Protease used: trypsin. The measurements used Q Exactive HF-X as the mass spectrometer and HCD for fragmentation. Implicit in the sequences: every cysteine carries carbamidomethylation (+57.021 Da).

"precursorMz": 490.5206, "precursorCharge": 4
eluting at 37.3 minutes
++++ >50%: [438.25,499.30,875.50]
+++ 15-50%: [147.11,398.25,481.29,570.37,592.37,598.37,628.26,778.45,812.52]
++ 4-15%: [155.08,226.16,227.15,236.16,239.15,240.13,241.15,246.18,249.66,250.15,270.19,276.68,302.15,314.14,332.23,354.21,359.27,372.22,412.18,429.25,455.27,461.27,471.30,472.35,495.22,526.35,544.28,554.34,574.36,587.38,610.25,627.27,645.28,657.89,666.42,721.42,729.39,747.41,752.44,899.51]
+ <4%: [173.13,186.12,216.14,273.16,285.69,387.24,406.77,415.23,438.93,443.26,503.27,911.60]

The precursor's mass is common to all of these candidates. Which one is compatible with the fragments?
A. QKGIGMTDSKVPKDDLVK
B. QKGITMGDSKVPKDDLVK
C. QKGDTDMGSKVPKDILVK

C: QKGDTDMGSKVPKDILVK.

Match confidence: 0.99
Explained peaks:
147.11	y(1)
239.15	b(2)-H2O
240.13	b(2)-NH3
246.18	y(2)
273.16	GSK internal
314.14	b(6)-H2O^2+
359.27	y(3)
372.22	GSKV internal
398.25	y(7)-NH3^2+
406.77	y(7)^2+
412.18	b(4)-NH3
438.93	y(12)^3+
472.35	y(4)
587.38	y(5)
592.37	y(11)^2+
627.27	b(6)-H2O
628.26	b(6)-NH3
645.28	b(6)
657.89	y(12)^2+
666.42	PKDILV internal
812.52	y(7)
911.60	y(8)